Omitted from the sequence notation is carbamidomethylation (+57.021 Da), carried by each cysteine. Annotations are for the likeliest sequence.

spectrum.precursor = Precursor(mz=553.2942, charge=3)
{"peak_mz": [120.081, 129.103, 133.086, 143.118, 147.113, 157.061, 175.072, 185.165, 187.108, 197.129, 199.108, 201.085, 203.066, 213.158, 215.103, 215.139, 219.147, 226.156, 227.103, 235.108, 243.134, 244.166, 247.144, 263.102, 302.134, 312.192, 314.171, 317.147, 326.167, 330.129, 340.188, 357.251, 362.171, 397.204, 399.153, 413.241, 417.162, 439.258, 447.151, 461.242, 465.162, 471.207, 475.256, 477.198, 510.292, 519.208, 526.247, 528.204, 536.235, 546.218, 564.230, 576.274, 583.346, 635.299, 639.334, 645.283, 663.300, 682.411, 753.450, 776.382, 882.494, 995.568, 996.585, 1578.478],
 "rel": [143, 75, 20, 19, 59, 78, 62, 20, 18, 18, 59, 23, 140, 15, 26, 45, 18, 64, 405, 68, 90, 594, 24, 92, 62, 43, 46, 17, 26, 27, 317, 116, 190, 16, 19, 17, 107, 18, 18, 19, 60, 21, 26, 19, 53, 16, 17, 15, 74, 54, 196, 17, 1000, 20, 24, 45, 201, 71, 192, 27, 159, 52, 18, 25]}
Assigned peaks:
147.113  y1
244.166  y2
357.251  y3
583.346  y5
682.411  y6
753.450  y7
882.494  y8
995.568  y9
203.066  b2
302.134  b3
417.162  b4
564.230  b5
663.300  b6
776.382  b7
129.103  y1-H2O
226.156  y2-H2O
399.153  b4-H2O
546.218  b5-H2O
645.283  b6-H2O
175.072  a2
536.235  a5
635.299  a6
185.165  int VI-CO
187.108  int DV-CO
197.129  int VP
199.108  int PE-CO
201.085  int EA
213.158  int VI
215.103  int DV
215.139  int IE-CO
219.147  int FV-CO
227.103  int PE
235.108  int DF-CO
243.134  int IE
247.144  int FV
263.102  int DF
314.171  int IEA
330.129  int DVD
340.188  int PEI
362.171  int VDF
413.241  int VIEA
439.258  int VPEI
461.242  int VDFV
475.256  int DFVI
477.198  int DVDF
120.081  F immonium
Leading candidate: SDVDFVIEAVPEIPK
Assignment confidence: 99%
PTMs: none; Backbone bonds with an ion: 12 of 14; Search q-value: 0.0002; Peptide ends: one end was not made by the enzyme; Residues whose order the peaks leave open: S1-D2, P11-E12

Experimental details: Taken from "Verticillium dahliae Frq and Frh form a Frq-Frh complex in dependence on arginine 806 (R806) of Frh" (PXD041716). The biological source of the sample is Verticillium dahliae JR2. Sample details: strain: JR2; material: mycelium; medium: simulated xylem medium; time: 2 days; extract: GFP pull-down eluate. The sample was digested using trypsin. The data come from Q Exactive HF. Peaks come from MaxQuant's processed lists, in which most multiply charged fragments are given as 1+.